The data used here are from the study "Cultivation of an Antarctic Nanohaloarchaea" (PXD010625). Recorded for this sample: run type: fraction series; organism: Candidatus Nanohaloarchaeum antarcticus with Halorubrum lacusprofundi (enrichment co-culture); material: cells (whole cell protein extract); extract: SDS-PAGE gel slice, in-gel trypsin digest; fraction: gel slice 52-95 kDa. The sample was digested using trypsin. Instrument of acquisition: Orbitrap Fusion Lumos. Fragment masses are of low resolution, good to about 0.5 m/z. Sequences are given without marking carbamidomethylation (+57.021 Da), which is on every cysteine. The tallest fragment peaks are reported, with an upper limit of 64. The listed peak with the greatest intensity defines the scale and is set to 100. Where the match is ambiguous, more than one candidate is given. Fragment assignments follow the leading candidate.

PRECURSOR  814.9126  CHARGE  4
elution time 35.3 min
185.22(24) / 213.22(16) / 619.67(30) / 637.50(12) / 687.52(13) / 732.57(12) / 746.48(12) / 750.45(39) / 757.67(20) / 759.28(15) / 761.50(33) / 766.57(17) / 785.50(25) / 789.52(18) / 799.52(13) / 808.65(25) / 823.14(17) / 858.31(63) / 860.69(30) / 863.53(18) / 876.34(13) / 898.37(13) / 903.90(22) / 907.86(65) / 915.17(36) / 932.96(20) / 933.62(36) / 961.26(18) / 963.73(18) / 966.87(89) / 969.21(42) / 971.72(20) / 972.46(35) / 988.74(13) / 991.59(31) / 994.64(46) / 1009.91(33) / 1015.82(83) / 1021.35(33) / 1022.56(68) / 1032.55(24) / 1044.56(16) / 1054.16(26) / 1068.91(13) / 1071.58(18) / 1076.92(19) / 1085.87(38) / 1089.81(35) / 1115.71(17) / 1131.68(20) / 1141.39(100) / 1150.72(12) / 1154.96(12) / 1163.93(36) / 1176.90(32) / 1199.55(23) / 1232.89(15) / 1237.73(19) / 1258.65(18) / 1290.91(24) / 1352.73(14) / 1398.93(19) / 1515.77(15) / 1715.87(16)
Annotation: y6 = 687.52, y9 +YGD = 1022.56, y10 +K = 1150.72, y11 +S = 1237.73, y11(2+) = 619.67, y12 +D = 1352.73, y13 +Y = 1515.77, y14(2+) +E = 823.14, y15 +A = 1715.87, y15(2+) = 858.31, y16(2+) +L = 915.17, y17(2+) +I = 971.72, y20(2+) +PNK = 1141.39, y20(3+) = 761.50, y21(2+) +A = 1176.90, y23(2+) +DL = 1290.91, y24(3+) +E = 903.90, y25(2+) +S = 1398.93, y25(3+) = 932.96, y26(3+) +T = 966.87, y27(3+) +M[+15.9949] = 1015.82, b2 +VL = 213.22, b19(2+) = 1054.16, b21(2+) +KY = 1199.55, y7-17 = 785.50, a2 = 185.22
Best hit: VLM[+15.9949]TSEDLAPNKILAEYDSKYGDEIQVAK
Estimated probability: 99%
Not ruled out: none
Modifications: oxidation on M3; Chemical formula: C143H230N34O50S; Mass error: -0.2 ppm; Matched intensity: 49%; Cleavages seen: 18 of 28; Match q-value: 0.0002; Stretches of unproven order: V1-L2, D7-L8, P10-K12, G22-D23, E24-K29